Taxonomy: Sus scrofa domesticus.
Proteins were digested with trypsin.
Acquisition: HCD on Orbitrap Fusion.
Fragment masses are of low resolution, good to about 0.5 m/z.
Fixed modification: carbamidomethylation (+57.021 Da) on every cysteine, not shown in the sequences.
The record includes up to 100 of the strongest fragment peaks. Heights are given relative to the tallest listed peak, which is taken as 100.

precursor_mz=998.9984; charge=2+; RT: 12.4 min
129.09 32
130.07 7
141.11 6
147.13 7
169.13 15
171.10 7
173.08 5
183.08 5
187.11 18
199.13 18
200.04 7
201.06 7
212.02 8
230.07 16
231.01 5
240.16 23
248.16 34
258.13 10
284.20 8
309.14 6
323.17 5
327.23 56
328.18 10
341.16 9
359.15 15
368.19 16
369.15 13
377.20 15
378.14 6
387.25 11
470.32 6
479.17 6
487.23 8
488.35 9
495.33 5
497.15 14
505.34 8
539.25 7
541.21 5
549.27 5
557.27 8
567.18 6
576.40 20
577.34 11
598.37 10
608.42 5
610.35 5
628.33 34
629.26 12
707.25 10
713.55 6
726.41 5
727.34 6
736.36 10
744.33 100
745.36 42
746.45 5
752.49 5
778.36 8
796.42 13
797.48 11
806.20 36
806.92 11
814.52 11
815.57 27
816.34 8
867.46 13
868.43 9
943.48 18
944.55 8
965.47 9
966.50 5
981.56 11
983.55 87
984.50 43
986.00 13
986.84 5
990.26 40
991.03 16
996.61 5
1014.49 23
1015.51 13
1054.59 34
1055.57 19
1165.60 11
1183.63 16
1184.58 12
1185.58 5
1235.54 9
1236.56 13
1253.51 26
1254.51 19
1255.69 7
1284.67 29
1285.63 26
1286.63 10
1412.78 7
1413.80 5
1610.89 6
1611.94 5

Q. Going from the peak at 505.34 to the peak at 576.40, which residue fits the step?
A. Gap of 71.06 observed, consistent with residue mass 71.04 for alanine (A).

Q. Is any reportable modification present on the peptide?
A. Modifications to report: none.

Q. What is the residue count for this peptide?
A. Length: 20 residues.

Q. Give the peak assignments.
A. 147.13 = y_1 +K, 248.16 = y_2 +T, 377.20 = y_3 +E, 505.34 = y_4 +Q, 576.40 = y_5 +A, 744.33 = y_7 +PA, 815.57 = y_8 +A, 983.55 = y_10 +PA, 1054.59 = y_11 +A, 1183.63 = y_12 +E, 1284.67 = y_13 +T, 1412.78 = y_14 +K, 1610.89 = y_16 +PT, 806.20 = y_16²⁺, 201.06 = b_2 +EA, 258.13 = b_3 +G, 387.25 = b_4 +E, 713.55 = b_7 +PTK, 814.52 = b_8 +T, 943.48 = b_9 +E, 1014.49 = b_10 +A, 1253.51 = b_13 +PAA, 129.09 = y_1-H2O, 487.23 = y_4-H2O, 488.35 = y_4-NH3, 726.41 = y_7-H2O, 727.34 = y_7-NH3, 183.08 = b_2-H2O, 240.16 = b_3-H2O, 567.18 = b_6-H2O, 796.42 = b_8-H2O, 996.61 = b_10-H2O, 1235.54 = b_13-H2O, 1236.56 = b_13-NH3, 173.08 = a_2, 230.07 = a_3, 359.15 = a_4, 557.27 = a_6, 1165.60 = b_12-NH3 or y_12-H2O, 990.26 = prec-H2O²⁺, 745.36 = y_7 13C, 944.55 = b_9 13C, 984.50 = y_10 13C, 1015.51 = b_10 13C, 1055.57 = y_11 13C, 1184.58 = y_12 13C, 1254.51 = b_13 13C, 1285.63 = y_13 13C, 1413.80 = y_14 13C, 1611.94 = y_16 13C

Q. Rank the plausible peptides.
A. EAGEPTKTEAPAAPAAQETK, secure, 99%